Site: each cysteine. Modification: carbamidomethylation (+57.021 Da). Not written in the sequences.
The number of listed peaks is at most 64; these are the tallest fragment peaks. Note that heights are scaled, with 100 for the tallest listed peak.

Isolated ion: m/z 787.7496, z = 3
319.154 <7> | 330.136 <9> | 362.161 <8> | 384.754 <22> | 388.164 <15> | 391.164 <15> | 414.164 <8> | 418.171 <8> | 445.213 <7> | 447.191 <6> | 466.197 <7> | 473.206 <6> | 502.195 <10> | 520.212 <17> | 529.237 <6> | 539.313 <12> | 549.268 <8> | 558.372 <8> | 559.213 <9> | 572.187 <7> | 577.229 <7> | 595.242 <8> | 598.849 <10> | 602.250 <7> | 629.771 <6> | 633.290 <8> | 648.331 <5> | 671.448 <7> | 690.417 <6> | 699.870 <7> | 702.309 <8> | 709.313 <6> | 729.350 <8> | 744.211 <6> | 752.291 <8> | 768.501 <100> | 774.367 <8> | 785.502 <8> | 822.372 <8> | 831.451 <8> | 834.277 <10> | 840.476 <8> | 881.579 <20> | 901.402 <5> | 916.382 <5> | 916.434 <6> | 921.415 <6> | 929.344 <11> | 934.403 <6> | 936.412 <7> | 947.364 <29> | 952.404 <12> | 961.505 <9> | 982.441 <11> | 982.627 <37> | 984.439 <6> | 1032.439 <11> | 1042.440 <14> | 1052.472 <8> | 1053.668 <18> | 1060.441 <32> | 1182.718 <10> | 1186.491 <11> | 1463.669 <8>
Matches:
#1 DAGFETMTVVQEATLPIILQGK (very likely)
Residues whose order the peaks leave open: D1-F4, T6-M7, T8-V9, V10-Q11, I17-K22
What each peak is:
mz,ion
384.754,y7^2
391.164,b4
502.195,b5-H2O
520.212,b5
671.448,y6
752.291,b7
768.501,y7
881.579,y8
934.403,b9-H2O
952.404,b9
982.627,y9
1053.668,y10
1182.718,y11

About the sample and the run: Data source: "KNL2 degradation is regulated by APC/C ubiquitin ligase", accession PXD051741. The analysed material came from Arabidopsis thaliana. Recorded for this sample: extract: IgG bead affinity purification, in-gel tryptic digest. Protein cleavage by trypsin. The spectra were recorded on maXis.